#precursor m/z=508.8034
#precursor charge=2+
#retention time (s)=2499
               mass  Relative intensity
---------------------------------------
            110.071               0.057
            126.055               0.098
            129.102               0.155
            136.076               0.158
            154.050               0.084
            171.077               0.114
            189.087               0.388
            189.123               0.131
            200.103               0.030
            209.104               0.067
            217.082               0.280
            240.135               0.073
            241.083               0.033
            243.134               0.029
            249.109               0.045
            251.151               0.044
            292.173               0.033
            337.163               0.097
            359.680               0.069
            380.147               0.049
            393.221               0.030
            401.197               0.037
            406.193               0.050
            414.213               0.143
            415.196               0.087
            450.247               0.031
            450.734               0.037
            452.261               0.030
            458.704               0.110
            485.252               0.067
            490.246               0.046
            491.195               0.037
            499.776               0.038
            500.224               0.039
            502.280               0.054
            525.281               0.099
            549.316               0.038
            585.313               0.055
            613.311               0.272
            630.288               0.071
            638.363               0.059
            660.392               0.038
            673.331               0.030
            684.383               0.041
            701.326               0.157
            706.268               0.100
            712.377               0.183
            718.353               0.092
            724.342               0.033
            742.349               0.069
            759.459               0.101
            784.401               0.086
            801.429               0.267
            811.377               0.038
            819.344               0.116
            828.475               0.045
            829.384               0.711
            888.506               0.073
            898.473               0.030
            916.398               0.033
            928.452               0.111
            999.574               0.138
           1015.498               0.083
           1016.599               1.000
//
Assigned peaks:
mz,ion
1016.599,prec
189.123,y2
759.459,y7
240.135,b2-H2O
888.506,y8
828.475,b7
Candidates:
- KELEKVTGI [toss-up, 60%]
- KESELLKGL [long shot, 30%]
The evidence is split between these peptides.
Observed mass: 1015.592 Da
Another precursor seems to contribute: SEYIHAQVA, charge 2, m/z 509.25; its peaks: b2 217.082, b3 380.147, y5 525.281, b5 630.288, y6 638.363, b6 701.326, y7 801.429, b7 829.384, b8 928.452

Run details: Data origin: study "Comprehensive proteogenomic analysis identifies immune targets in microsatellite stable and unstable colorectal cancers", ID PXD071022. Source organism: Homo sapiens. Sample conditions: material: primary tumor tissue (large intestine); clinical group: mucinous adenocarcinoma; extract: HLA class I peptides (W6/32 immunoprecipitation). Proteolytic digestion was not part of the sample preparation. Instrument = Orbitrap Ascend.